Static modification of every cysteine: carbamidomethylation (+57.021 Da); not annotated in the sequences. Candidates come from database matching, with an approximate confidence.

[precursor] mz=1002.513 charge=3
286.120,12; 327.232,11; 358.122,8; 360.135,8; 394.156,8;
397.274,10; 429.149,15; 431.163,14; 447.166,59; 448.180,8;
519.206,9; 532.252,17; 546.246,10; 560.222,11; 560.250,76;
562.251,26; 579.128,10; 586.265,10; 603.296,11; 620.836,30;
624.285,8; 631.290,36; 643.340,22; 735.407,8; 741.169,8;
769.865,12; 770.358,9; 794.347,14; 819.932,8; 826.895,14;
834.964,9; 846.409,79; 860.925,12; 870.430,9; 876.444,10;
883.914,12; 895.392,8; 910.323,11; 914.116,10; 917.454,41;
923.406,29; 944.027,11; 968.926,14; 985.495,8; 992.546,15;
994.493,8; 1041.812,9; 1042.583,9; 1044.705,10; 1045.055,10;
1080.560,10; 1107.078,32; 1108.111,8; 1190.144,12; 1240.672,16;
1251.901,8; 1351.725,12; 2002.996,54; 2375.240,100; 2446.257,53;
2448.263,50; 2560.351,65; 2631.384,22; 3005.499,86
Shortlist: {"SGCAAIAYETVTDAKGGLPLLAPMSEVAGR": "90%"}
PTMs: only the fixed ones
Elemental formula: C129H213N35O43S2
Calculated mass: 3004.4998 Da
Explained intensity: 52%
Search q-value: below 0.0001
Protein's organism: Caulobacter vibrioides
Peaks accounted for: y23 2375.240, prec 3005.499, y8 846.409, b6 560.250, b5 447.166, y24 2446.257, y9 917.454, b7 631.290, y12 2+ 620.836, b9 923.406, y12 1240.672, b5-H2O 429.149, b8 794.347, b17 2+ 826.895, b15 2+ 769.865, a7 603.296, b22 2+ 1080.560, b21 2+ 1045.055, b4-H2O 358.122, int(GCAA) 360.135

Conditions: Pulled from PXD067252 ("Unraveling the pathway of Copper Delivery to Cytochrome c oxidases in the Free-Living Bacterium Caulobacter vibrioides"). The sample derives from Caulobacter vibrioides NA1000. Sample details: strain: NA1000; material: whole cells. The peptides result from digestion with trypsin. Instrument for these spectra: timsTOF Pro.